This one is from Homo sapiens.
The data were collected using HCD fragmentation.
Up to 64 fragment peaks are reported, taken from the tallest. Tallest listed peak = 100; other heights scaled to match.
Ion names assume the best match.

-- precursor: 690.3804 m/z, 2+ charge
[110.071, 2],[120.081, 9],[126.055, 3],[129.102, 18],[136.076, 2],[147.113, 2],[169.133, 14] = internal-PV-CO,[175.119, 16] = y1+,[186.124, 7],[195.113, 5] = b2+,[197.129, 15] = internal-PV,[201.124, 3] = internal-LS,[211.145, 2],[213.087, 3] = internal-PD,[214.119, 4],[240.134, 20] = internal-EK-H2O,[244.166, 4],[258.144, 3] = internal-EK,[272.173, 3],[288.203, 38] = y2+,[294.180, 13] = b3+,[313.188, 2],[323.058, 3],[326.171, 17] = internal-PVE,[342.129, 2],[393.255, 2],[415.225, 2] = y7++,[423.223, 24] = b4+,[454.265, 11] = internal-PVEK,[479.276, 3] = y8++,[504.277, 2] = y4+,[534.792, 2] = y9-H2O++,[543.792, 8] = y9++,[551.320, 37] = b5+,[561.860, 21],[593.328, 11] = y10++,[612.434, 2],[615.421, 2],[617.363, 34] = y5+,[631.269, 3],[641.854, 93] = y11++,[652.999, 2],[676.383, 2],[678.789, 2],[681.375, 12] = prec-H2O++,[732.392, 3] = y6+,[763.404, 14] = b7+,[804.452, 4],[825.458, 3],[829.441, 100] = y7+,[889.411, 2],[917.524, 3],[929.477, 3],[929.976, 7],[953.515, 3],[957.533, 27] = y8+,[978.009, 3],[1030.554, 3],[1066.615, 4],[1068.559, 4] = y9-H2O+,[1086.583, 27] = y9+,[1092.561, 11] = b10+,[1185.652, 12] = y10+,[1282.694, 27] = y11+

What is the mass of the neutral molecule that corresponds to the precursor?
A neutral mass of 1378.746 Da follows from (m/z − 1.00728) × 2.

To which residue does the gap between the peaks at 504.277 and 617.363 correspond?
Gap of 113.086 observed, consistent with residue mass 113.084 for leucine or isoleucine (L/I).

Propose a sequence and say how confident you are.
PPVEKPDLSELR (prob. 0.99)

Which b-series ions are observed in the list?
b2, b3, b4, b5, b7 and b10.